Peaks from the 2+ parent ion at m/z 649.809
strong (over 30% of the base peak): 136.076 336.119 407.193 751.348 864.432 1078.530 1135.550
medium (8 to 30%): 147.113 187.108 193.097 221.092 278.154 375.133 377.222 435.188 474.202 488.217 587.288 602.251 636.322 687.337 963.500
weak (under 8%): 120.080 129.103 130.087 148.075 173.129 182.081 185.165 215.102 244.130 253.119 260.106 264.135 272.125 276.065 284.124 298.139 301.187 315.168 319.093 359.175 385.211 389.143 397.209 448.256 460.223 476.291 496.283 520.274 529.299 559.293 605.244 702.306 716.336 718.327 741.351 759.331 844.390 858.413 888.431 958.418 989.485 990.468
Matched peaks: y1 = 147.113, y2 = 278.154, y3 = 377.222, y4 = 476.291, y5 = 636.322, y6 = 751.348, y7 = 864.432, y8 = 963.500, y9 = 1078.530, y10 = 1135.550, b2 = 221.092, b3 = 336.119, b4 = 435.188, y1-H2O = 129.103, y1-NH3 = 130.087, a2 = 193.097, a4 = 407.193, int(DV-CO) = 187.108, int(DV) = 215.102, int(C[Carbamidomethyl]V) = 260.106, int(GDV) = 272.125, int(DC[Carbamidomethyl]) = 276.065, int(C[Carbamidomethyl]VV) = 359.175, int(DC[Carbamidomethyl]V) = 375.133, int(GDVI) = 385.211, int(DC[Carbamidomethyl]VV) = 474.202, int(VIDC[Carbamidomethyl]) = 488.217, immonium Y = 136.076
Candidates, best first:
* YGDVIDC[Carbamidomethyl]VVMK | secure
Modifications: carbamidomethylation on C7
Precursor neutral mass: 1297.603 Da
Stretches of unproven order: none

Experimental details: Species listed for the study: Spodoptera frugiperda and Trichoplusia ni. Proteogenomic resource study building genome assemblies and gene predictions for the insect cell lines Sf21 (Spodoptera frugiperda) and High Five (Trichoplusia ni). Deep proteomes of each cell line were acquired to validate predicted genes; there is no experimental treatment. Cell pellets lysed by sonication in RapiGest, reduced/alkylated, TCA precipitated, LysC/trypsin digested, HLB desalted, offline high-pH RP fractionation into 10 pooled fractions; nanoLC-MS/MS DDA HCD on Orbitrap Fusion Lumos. Sample conditions: strain: High Five; material: cells; extract: tryptic peptides, high pH reversed-phase prefractionated; method: MaxQuant Andromeda peak list, HCD FTMS. The peptides result from digestion with trypsin. Multiply charged fragments may be listed at their singly charged m/z, since the data were charge-deconvoluted.